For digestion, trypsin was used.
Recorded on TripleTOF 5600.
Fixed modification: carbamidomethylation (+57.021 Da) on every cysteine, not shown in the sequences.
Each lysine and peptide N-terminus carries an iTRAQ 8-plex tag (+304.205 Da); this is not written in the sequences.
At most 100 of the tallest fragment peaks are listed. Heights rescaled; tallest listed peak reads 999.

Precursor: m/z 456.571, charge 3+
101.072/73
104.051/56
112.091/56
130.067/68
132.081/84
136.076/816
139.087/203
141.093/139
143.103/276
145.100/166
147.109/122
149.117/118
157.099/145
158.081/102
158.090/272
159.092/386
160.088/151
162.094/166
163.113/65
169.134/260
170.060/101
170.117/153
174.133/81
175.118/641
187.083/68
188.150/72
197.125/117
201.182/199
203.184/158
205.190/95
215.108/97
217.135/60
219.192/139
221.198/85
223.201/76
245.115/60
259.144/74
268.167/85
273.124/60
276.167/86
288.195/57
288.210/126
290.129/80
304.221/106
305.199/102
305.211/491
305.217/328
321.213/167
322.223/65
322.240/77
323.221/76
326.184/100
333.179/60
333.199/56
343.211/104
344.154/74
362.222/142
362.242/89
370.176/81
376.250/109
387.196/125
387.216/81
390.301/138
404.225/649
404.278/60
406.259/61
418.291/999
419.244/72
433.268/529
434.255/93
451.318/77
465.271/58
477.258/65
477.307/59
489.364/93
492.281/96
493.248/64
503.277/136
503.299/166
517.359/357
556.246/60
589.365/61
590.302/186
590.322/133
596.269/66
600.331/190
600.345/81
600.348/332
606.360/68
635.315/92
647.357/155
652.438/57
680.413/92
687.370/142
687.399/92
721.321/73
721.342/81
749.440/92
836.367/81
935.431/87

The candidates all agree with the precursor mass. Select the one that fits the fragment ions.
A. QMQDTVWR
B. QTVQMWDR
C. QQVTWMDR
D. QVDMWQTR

D = QVDMWQTR.

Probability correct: 0.99
What each peak is:
104.051 immonium M
158.090 y1-NH3
159.092 immonium W
175.118 y1
276.167 y2
305.211 tag ion
387.196 y3-NH3
404.225 y3
433.268 b1
590.302 y4
647.357 b3
721.342 y5
836.367 y6
935.431 y7